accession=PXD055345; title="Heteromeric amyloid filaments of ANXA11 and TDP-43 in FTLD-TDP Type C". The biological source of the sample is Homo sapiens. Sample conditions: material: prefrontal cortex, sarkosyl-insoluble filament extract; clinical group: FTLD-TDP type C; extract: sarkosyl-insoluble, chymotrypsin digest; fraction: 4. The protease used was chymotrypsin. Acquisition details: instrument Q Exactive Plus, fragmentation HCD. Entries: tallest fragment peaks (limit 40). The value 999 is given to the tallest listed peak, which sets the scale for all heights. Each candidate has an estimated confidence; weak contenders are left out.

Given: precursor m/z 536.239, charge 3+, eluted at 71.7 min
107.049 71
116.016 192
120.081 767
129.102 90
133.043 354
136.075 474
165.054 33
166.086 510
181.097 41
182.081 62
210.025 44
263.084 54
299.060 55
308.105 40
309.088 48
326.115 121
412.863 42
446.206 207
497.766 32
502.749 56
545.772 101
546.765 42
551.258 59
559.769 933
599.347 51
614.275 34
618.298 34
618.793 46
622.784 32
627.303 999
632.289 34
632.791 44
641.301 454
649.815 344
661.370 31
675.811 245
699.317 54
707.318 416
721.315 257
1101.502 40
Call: GSDRFGRDLNYC(cam)F
Reliability: highly likely
Molecular formula: C69H99N21O22S; Matched intensity: 58%; Bonds covered: 5 of 12; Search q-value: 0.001; Precursor neutral mass: 1605.695 Da
Annotation:
120.081 → F immonium
133.043 → C(cam) immonium
136.075 → Y immonium
166.086 → y1
308.105 → y2-H2O
326.115 → y2
446.206 → b8²⁺
502.749 → b9²⁺
551.258 → b10-NH3²⁺
559.769 → b10²⁺
632.289 → b11-H2O²⁺
632.791 → b11-NH3²⁺
641.301 → b11²⁺
721.315 → b12²⁺
1101.502 → b10-NH3